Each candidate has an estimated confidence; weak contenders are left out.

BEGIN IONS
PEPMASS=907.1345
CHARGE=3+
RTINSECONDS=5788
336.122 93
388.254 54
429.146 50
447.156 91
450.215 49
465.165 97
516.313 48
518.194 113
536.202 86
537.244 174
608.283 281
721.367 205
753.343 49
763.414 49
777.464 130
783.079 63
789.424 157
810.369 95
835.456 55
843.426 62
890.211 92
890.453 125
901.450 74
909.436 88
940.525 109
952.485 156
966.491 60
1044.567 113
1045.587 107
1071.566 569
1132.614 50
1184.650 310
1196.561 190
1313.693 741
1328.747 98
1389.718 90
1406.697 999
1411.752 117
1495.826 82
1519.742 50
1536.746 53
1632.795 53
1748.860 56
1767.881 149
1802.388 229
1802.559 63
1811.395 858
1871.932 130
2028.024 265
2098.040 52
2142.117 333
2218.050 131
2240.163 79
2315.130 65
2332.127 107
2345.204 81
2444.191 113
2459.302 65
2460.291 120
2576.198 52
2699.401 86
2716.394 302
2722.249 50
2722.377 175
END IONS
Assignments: 1406.697 is y11; 1313.693 is b11; 1071.566 is b9; 1184.650 is b10; 1196.561 is y9; 789.424 is y6; 952.485 is y7; 1767.881 is b15; 777.464 is b7; 940.525 is b8; 2332.127 is b19; 901.450 is prec-NH3+++; 2315.130 is b19-NH3; 388.254 is y3; 516.313 is y4
Peptide call: KHGLEVIYMIEPIDEYC[+71.0371]VQQLK
Assignment confidence: 90%
Modified residues: propionamide on C17; Elemental formula: C123H195N29O36S2; Precursor error: +2.0 ppm; Bond coverage: 10 of 21; Observed mass: 2718.382 Da; Order not fixed by the main ion series: K1-I7, P12-I13, D14-E15, C17-V18, Q20-K22

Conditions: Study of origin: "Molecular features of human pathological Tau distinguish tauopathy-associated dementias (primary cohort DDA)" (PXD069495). Sample source (organism): Homo sapiens. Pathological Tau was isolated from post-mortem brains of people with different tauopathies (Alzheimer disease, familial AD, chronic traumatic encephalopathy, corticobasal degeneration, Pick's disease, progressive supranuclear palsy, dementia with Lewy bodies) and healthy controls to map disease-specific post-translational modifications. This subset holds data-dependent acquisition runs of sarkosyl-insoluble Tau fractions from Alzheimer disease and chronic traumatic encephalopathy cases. Sample conditions: material: cerebral cortex; clinical group: Alzheimer disease; extract: sarkosyl-insoluble fraction. Digested with trypsin. MS used: timsTOF Pro.